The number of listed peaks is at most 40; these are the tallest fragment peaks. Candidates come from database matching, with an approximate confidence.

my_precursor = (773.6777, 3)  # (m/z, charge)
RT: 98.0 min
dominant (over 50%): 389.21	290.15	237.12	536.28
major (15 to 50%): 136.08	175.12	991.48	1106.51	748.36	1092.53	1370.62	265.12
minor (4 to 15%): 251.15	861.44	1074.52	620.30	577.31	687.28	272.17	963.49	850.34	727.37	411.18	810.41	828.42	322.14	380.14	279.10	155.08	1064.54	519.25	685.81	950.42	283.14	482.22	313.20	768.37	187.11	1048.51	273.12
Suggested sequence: TYGVRPSTETYDVYC[+47.9847]FVDR
Chance of being right: 90%
Modified residues: trioxidation on C15
Monoisotopic mass: 2318.0161 Da
Matched intensity: 80%
Cleavages seen: 12 of 18
Protein match: Aggrecan core protein (ACAN, P16112)
Location: 557-575
Protein's organism: Homo sapiens
Measured neutral mass: 2318.011 Da
Fragment assignments: 389.21 (y3), 290.15 (y2), 237.12 (a2), 536.28 (y4), 136.08 (imm Y), 175.12 (y1), 991.48 (b9), 1092.53 (b10), 1370.62 (b12), 265.12 (b2), 1074.52 (b10-H2O), 577.31 (b5), 687.28 (y5), 963.49 (a9), 850.34 (y6), 322.14 (b3), 380.14 (int(TYD)), 279.10 (int(YD)), 1064.54 (a10), 519.25 (y4-NH3), 685.81 (b12^2), 313.20 (int(GVR)), 273.12 (y2-NH3)

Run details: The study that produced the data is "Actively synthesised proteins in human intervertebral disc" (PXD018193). Origin (species): Homo sapiens. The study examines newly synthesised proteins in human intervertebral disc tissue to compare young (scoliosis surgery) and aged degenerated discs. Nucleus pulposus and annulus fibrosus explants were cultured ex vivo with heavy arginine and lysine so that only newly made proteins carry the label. Recorded for this sample: material: annulus fibrosus; treatment: ex vivo explant culture with heavy arginine and lysine in hypoxia (1% oxygen); time: 7 days; medium: arginine- and lysine-free alpha-MEM with 10% dialysed FBS, Arg6 and Lys4. Protease used: trypsin. Instrument and fragmentation method: Orbitrap Fusion Lumos, HCD.